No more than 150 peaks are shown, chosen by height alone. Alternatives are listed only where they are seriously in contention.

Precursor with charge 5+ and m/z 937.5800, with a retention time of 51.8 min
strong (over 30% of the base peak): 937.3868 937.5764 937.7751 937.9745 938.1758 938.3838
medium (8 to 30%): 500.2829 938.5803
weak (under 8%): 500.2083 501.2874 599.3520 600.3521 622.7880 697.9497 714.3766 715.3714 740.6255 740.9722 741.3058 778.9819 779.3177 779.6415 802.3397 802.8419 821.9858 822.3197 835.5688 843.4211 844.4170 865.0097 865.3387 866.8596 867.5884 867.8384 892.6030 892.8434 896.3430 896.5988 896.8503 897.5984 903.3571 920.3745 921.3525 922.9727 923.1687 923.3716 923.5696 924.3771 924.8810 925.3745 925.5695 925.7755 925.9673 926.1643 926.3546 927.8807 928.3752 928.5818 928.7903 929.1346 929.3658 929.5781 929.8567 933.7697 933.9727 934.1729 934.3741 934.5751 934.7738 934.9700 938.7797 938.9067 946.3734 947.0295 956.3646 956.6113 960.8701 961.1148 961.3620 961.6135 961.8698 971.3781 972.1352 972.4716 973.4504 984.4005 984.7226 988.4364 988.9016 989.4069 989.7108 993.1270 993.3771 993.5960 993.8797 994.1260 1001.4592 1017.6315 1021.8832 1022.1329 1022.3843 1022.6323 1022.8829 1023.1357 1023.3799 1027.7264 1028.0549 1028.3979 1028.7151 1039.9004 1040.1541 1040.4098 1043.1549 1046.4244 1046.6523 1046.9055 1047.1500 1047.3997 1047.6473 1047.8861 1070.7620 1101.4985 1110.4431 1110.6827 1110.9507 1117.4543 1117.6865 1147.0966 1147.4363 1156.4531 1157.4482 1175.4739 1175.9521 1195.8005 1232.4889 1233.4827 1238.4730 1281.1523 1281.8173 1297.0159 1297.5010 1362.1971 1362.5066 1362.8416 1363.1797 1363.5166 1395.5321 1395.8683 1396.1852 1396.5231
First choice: RKEEEEAEDKEDDEDKDEDEEDEEDKEEDEEEDVPGQAK via the M+1 peak
Conf.: 0.90
Other candidates: none in contention
Mods: none
Explained intensity: 11%
Labelled peaks:
- 500.2829: y5
- 599.3520: y6
- 714.3766: y7
- 843.4211: y8
- 972.4716: y9
- 1101.4985: y10
- 984.4005: y25(3+)
- 1147.0966: y29(3+)
- 1001.4592: b8
- 622.7880: b10(2+)
- 802.3397: b13(2+)
- 866.8596: b14(2+)
- 924.3771: b15(2+)
- 988.4364: b16(2+)
- 1110.4431: b18(2+)
- 740.6255: b18(3+)
- 778.9819: b19(3+)
- 1232.4889: b20(2+)
- 821.9858: b20(3+)
- 1297.0159: b21(2+)
- 865.0097: b21(3+)
- 903.3571: b22(3+)
- 946.3734: b23(3+)
- 1027.7264: b25(3+)
- 1156.4531: b28(3+)
- 1362.1971: b33(3+)
- 933.7697: parent-H2O(5+)
- 933.9727: parent-NH3(5+)
- 501.2874: y5+i
- 600.3521: y6+i
- 779.3177: b19(3+)+i
- 802.8419: b13(2+)+i
- 822.3197: b20(3+)+i
- 844.4170: y8+i
- 865.3387: b21(3+)+i
- 924.8810: b15(2+)+i
- 925.3745: b15(2+)+2i
- 934.1729: parent-NH3(5+)+i
- 934.3741: parent-NH3(5+)+2i
- 934.5751: parent-NH3(5+)+3i
- 1028.0549: b25(3+)+i
- 1028.3979: b25(3+)+2i
- 1110.9507: b18(2+)+i
- 1147.4363: y29(3+)+i

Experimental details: This one is from Homo sapiens. The sample: material: glioblastoma cell line cells. The method of fragmentation was HCD.